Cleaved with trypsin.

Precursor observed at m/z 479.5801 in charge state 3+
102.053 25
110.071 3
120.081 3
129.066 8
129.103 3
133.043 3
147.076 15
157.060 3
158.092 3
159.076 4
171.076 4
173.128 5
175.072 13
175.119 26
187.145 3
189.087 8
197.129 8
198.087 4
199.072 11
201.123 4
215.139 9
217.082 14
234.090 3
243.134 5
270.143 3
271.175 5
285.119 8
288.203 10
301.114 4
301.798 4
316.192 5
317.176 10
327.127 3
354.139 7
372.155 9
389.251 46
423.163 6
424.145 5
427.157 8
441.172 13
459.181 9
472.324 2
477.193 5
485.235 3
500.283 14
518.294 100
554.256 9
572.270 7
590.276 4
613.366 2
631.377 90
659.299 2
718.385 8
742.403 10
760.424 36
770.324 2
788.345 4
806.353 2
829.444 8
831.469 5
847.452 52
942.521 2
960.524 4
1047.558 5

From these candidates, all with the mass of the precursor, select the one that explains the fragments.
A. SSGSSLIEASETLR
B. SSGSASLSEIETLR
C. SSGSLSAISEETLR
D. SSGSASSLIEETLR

B. Looking at matched b and y ions, we get 5 for A, 13 for B, 7 for C and 9 for D.

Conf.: high
Fragment assignments: 175.12 [y1 +R] | 288.20 [y2 +L] | 389.25 [y3 +T] | 518.29 [y4 +E] | 631.38 [y5 +I] | 316.19 [y5^2+] | 760.42 [y6 +E] | 847.45 [y7 +S] | 1047.56 [y9 +SL] | 175.07 [b2 +SS] | 477.19 [b6] | 590.28 [b7 +L] | 806.35 [b9 +SE] | 158.09 [y1-17] | 271.18 [y2-17] | 500.28 [y4-18] | 613.37 [y5-18] | 742.40 [y6-18] | 829.44 [y7-18] | 942.52 [y8-18] | 157.06 [b2-18] | 301.11 [b4-18] | 372.16 [b5-18] | 459.18 [b6-18] | 572.27 [b7-18] | 659.30 [b8-18] | 788.35 [b9-18] | 147.08 [a2] | 159.08 [internal SA] | 173.13 [internal SL-28] | 187.15 [internal TL-28] | 189.09 [internal SE-28] | 197.13 [internal TL-18] | 199.07 [internal SE-18] | 201.12 [internal SL] | 215.14 [internal TL] | 217.08 [internal SE] | 243.13 [internal EI]